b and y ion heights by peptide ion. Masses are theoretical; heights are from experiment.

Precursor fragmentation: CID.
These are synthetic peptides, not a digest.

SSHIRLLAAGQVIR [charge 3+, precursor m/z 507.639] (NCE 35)
175.071;9% = b2
288.203;15% = y2
291.161;12% = b5++
312.130;12% = b3
322.198;6% = y6++
347.703;30% = b6++
357.716;6% = y7++
387.271;21% = y3
404.245;52% = b7++
425.214;9% = b4
439.764;94% = b8++
475.283;58% = b9++
515.330;15% = y4
548.851;21% = y10++
567.823;15% = b11++
572.352;76% = y5
581.315;9% = b5
605.393;100% = y11++
617.357;18% = b12++
643.389;61% = y6
673.923;36% = y12++
694.399;12% = b6
714.426;67% = y7
807.484;9% = b7
827.510;3% = y8
878.521;9% = b8
949.558;3% = b9

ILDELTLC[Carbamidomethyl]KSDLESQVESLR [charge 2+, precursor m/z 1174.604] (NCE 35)
342.202;2% = b3
375.235;6% = y3
471.245;5% = b4
504.278;10% = y4
584.329;2% = b5
587.313;1% = b10++
603.346;7% = y5
631.815;2% = y11++
644.826;1% = b11++
685.377;7% = b6
695.862;2% = y12++
731.405;9% = y6
775.878;5% = y13++
798.461;8% = b7
818.437;50% = y7
832.420;6% = y14++
873.435;1% = b15++
882.943;14% = y15++
922.969;2% = b16++
939.485;15% = y16++
947.479;29% = y8
958.491;3% = b8
987.490;3% = b17++
1004.007;44% = y17++
1060.563;66% = y9
1061.520;31% = y18++
1086.586;5% = b9
1087.548;3% = b19++
1118.062;8% = y19++
1175.590;1% = y10
1262.622;100% = y11
1288.645;36% = b11
1390.717;58% = y12
1401.729;9% = b12
1530.772;14% = b13
1550.748;94% = y13
1617.804;5% = b14
1663.832;38% = y14
1745.863;5% = b15
1764.880;34% = y15
1844.931;5% = b16
1877.964;4% = y16
1973.974;10% = b17

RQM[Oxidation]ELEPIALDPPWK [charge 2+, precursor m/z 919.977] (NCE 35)
333.192;2% = y2
430.245;3% = y3
527.298;74% = y4
803.372;5% = b6
826.446;1% = y7
1013.508;1% = b8
1036.583;3% = y9
1084.546;1% = b9
1197.630;3% = b10
1312.657;100% = b11

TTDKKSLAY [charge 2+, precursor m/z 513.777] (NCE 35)
182.081;87% = y1
203.103;30% = b2
253.118;27% = y2
318.130;10% = b3
355.216;20% = y6++
387.721;7% = b7++
412.729;60% = y7++
423.240;100% = b8++
446.225;10% = b4
463.253;50% = y8++
574.320;10% = b5
581.329;27% = y5
661.352;7% = b6
709.424;63% = y6
774.436;30% = b7
824.451;77% = y7
845.473;63% = b8

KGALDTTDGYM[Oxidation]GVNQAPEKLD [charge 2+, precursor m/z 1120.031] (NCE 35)
370.245;2% = b4
375.224;4% = y3
485.272;12% = b5
586.320;2% = b6
601.319;32% = y5
672.356;11% = y6
687.367;4% = b7
776.851;2% = y14++
784.357;9% = b15++
802.394;61% = b8
819.875;4% = b16++
859.416;4% = b9
914.458;21% = y8
996.970;4% = b19++
1013.526;5% = y9
1022.479;14% = b10
1027.473;5% = y19++
1053.512;100% = b20++
1055.984;23% = y20++
1070.548;14% = y10
1169.514;5% = b11
1217.583;7% = y11
1226.536;2% = b12
1325.604;18% = b13
1380.646;2% = y12
1437.668;60% = y13
1439.647;9% = b14
1552.695;7% = y14
1567.706;11% = b15
1638.743;44% = b16
1653.742;4% = y15
1754.790;14% = y16
1864.838;4% = b18
1869.817;4% = y17

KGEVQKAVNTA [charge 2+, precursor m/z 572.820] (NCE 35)
305.146;1% = y3
315.166;2% = b3
404.214;1% = y4
414.235;5% = b4
420.751;3% = b8++
475.251;2% = y5
477.772;3% = b9++
480.261;2% = y9++
508.772;3% = y10++
528.296;100% = b10++
542.293;24% = b5
603.346;5% = y6
670.388;6% = b6
731.405;3% = y7
741.425;4% = b7
830.473;3% = y8
840.494;14% = b8
954.537;3% = b9
959.516;2% = y9
1016.537;9% = y10

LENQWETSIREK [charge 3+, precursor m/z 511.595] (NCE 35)
216.632;1% = y3++
243.134;11% = b2
367.214;3% = y6++
431.735;1% = y7++
432.257;1% = y3
485.235;2% = b4
524.775;4% = y8++
588.804;4% = y9++
632.373;1% = y5
645.826;100% = y10++
693.836;1% = b11++
710.347;28% = y11++
733.420;2% = y6

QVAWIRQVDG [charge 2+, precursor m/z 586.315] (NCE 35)
191.066;12% = y2
228.134;21% = b2
290.135;4% = y3
299.171;21% = b3
344.193;1% = y6++
418.193;6% = y4
437.233;24% = y7++
441.751;38% = b7++
472.751;19% = y8++
485.251;18% = b4
491.285;85% = b8++
522.285;4% = y9++
548.799;65% = b9++
574.294;56% = y5
598.335;9% = b5
687.378;100% = y6
754.436;15% = b6
873.458;44% = y7
882.494;10% = b7
944.495;78% = y8
981.563;10% = b8
1043.563;4% = y9

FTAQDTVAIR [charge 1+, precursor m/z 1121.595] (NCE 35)
359.240;3% = y3
448.219;1% = b4
458.309;7% = y4
559.356;100% = y5
563.246;4% = b5
664.294;1% = b6
674.383;6% = y6
802.442;3% = y7
834.399;3% = b8
873.479;6% = y8
947.483;1% = b9